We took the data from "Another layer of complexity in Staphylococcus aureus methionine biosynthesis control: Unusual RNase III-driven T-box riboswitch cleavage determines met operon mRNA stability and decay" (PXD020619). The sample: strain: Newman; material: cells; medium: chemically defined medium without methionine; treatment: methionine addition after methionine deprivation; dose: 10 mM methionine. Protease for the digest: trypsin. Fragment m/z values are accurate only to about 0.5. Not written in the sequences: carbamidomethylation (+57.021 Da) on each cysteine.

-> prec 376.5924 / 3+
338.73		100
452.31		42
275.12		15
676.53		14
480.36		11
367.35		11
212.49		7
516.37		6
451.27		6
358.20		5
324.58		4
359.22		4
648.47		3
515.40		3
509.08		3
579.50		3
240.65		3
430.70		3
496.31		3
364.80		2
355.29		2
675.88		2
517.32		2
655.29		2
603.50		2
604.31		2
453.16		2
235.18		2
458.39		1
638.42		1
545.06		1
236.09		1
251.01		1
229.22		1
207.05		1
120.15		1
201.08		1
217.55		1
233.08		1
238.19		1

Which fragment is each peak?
[(367.35, "y3"), (480.36, "y4"), (579.50, "y5"), (676.53, "y6"), (338.73, "y6++"), (452.31, "b4"), (275.12, "b5++"), (648.47, "b6"), (453.16, "b4 M+1")]

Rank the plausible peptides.
  R[+10.0083]ATIPVLIVK[+8.0142], probability 0.99

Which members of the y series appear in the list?
y3, y4, y5 and y6.

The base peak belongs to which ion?
m/z 338.73: y6++, the last 6 residues (PVLIVK), charge 2+.